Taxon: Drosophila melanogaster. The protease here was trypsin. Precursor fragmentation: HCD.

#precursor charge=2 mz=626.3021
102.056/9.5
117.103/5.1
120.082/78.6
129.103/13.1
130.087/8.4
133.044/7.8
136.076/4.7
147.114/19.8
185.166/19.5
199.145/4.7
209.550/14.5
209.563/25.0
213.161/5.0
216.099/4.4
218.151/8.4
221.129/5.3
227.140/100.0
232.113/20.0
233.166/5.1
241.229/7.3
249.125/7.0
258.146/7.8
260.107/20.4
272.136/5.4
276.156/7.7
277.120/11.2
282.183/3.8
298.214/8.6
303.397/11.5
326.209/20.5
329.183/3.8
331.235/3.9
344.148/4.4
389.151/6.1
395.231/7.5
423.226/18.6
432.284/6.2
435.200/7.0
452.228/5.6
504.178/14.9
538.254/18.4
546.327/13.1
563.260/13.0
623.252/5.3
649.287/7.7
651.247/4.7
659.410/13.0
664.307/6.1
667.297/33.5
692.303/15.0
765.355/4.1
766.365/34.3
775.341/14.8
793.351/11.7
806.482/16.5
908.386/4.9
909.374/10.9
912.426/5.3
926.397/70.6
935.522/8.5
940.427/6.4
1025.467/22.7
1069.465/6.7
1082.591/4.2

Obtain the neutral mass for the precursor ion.
It comes to 1250.590 Da, via (m/z − 1.00728) × 2.

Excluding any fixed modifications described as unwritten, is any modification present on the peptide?
Yes. Reportable: acetylation on the N-terminus and carbamidomethylation on C4.

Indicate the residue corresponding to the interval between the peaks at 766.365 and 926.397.
Difference 160.032, in line with cysteine (C) with carbamidomethylation (residue mass 160.031).

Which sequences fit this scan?
(+42.01)-ALVC(+57.02)VEDFEK
Match confidence: very strong, 99%
Competing matches: nothing close

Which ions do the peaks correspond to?
- y(1), 147.114
- y(2), 276.156
- y(3), 423.226
- y(4), 538.254
- y(5), 667.297
- y(6), 766.365
- y(7), 926.397
- y(8), 1025.467
- b(2), 227.140
- b(3), 326.209
- y(1)-H2O, 129.103
- y(1)-NH3, 130.087
- y(2)-H2O, 258.146
- y(5)-H2O, 649.287
- y(7)-H2O, 908.386
- y(7)-NH3, 909.374
- a(2), 199.145
- a(3), 298.214
- internal LV-CO, 185.166
- internal LV, 213.161
- internal VC(+57.02)-CO, 232.113
- internal FE-CO, 249.125
- internal VC(+57.02), 260.107
- internal FE, 277.120
- internal VED, 344.148
- internal C(+57.02)VE, 389.151
- internal C(+57.02)VED, 504.178
- E immonium, 102.056
- F immonium, 120.082
- C(cam) immonium, 133.044
Likely also present: RDYQETFEFINTLAK, charge 3, m/z 625.65; its peaks: y(2) 218.151, b(2) 272.136, y(3) 331.235, y(4) 432.284, b(3) 435.200, y(5) 546.327, b(4) 563.260, y(6) 659.410, b(5) 692.303, b(6) 793.351, y(7) 806.482, y(8) 935.522, b(7) 940.427, b(8) 1069.465, y(9) 1082.591